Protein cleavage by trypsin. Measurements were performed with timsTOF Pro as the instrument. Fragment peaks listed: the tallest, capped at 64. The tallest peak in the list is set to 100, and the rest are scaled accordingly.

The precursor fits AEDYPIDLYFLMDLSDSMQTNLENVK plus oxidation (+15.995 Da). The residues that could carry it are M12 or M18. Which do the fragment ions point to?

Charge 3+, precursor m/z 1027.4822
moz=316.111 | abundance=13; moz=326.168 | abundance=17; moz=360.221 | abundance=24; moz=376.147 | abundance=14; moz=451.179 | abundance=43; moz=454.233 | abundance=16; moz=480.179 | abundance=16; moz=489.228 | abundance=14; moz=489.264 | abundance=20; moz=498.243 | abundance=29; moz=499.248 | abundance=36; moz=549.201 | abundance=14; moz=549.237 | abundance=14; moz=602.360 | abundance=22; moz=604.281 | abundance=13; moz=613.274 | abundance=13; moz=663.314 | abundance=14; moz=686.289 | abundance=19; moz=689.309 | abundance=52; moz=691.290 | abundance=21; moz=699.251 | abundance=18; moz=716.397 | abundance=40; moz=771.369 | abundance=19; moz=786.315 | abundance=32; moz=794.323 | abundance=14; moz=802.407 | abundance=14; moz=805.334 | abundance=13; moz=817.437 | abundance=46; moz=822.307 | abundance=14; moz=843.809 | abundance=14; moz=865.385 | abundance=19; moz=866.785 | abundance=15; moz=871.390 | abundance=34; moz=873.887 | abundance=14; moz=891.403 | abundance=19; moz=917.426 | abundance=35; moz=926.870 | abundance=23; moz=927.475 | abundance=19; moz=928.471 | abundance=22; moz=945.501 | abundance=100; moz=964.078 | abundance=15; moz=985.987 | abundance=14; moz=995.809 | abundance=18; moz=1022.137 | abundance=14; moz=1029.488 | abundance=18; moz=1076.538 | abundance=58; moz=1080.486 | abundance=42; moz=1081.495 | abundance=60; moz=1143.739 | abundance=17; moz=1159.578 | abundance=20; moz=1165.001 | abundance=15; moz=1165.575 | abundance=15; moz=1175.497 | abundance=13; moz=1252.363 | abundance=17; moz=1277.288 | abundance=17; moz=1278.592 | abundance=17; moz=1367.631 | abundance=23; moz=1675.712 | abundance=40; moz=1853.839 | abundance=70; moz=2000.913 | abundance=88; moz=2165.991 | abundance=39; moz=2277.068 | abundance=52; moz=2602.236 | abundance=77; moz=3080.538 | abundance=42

Judged by y9 at 1076.538 and y11 at 1278.592, the fit is to M12 and not to M18. AEDYPIDLYFLM[+15.9949]DLSDSMQTNLENVK, with M12 as the site.

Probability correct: 99%
What each peak is:
* 945.501 = y8
* 2000.913 = y17
* 2602.236 = y22
* 1853.839 = y16
* 1076.538 = y9
* 689.309 = b6
* 2277.068 = y19
* 817.437 = y7
* 1080.486 = b9
* 716.397 = y6
* 917.426 = b8
* 786.315 = b7-H2O
* 360.221 = y3
* 928.471 = y8-NH3
* 489.264 = y4
* 927.475 = y8-H2O
* 1278.592 = y11
* 326.168 = int. PID
* 376.147 = int. DYP
* 316.111 = b3